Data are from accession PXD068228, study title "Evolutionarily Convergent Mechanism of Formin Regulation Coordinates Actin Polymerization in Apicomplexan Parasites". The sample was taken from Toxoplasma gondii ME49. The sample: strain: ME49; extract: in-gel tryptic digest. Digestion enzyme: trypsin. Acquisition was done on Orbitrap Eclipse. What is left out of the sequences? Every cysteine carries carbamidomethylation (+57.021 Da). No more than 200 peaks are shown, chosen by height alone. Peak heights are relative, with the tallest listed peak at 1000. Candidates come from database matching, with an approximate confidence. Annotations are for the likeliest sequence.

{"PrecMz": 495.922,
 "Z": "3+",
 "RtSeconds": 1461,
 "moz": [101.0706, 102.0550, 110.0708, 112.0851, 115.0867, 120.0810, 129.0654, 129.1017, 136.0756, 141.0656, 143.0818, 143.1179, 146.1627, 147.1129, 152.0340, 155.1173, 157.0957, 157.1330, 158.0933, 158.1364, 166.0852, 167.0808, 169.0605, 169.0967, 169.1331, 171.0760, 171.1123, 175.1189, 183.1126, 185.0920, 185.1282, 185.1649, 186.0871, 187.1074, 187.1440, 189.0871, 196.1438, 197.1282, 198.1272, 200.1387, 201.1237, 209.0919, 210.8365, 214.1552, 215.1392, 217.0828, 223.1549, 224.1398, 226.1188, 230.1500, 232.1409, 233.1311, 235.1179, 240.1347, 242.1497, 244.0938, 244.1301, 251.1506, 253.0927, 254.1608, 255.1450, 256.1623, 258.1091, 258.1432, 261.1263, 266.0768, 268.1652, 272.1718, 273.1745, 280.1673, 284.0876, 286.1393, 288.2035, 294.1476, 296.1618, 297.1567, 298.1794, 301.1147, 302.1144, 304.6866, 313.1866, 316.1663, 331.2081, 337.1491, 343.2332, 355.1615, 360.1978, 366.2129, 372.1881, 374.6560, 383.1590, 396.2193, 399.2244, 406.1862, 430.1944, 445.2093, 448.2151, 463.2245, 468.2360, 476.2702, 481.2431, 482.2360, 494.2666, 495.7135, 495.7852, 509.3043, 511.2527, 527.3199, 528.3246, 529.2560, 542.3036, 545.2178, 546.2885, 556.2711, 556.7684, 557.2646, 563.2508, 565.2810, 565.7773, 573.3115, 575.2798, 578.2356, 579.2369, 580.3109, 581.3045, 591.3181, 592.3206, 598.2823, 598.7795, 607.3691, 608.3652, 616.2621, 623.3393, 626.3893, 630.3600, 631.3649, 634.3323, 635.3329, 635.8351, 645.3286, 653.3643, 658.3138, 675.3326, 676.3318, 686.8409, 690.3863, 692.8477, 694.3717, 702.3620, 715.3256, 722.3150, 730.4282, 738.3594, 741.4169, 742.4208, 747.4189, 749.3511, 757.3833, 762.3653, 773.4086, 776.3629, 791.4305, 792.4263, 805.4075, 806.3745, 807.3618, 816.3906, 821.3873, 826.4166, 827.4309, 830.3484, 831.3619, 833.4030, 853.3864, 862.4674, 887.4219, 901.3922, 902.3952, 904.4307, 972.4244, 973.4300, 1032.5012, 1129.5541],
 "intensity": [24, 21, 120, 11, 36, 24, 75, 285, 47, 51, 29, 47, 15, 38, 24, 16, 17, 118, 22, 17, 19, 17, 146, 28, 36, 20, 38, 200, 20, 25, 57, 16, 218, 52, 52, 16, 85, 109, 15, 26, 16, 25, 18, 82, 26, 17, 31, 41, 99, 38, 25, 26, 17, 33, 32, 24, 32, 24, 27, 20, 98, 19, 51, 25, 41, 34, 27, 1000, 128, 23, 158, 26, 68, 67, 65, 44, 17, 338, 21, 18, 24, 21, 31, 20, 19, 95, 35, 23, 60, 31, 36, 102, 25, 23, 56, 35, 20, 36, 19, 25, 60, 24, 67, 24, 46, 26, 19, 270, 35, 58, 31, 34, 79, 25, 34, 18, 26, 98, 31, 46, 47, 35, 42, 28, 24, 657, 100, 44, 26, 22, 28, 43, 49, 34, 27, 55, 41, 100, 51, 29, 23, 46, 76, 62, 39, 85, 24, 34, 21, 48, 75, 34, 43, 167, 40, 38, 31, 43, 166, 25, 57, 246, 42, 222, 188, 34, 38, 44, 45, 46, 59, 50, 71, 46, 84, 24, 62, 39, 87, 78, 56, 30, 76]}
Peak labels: 175.1189 [y1+]; 762.3653 [y6+]; 565.2810 [y10++]; 904.4307 [y8+]; 546.2885 [y4+]; 675.3326 [y5+]; 1129.5541 [y10+]; 833.4030 [y7+]; 288.2035 [y2+]; 676.3318 [y5+ 13C]; 658.3138 [y5-NH3+]; 686.8409 [y12++]; 556.7684 [y10-NH3++]; 565.7773 [y10++ 13C]; 1032.5012 [y9+]; 556.2711 [y10-H2O++]; 887.4219 [y8-NH3+]; 101.0706 [imm Q]; 653.3643 [b6+]; 158.0933 [y1-NH3+]; 102.0550 [imm E]; 201.1237 [a2+]
Candidate: IDKPQAASEEELR [strong]
PTMs: none
Calculated monoisotopic mass: 1484.7471 Da
Protein match: Small GTP-binding protein sar1, putative (TGME49_215060, A0A125YHR0)
Position in protein: 131-143
Neutral mass: 1484.744 Da
Likely co-fragmented peptide: GQDVPSLM[Oxidation]K/2 at m/z 495.75, with 147.1129 [y1+]; 186.0871 [b2+]; 294.1476 [y2+]; 301.1147 [b3+]; 494.2666 [y4+]; 591.3181 [y5+]; 690.3863 [y6+]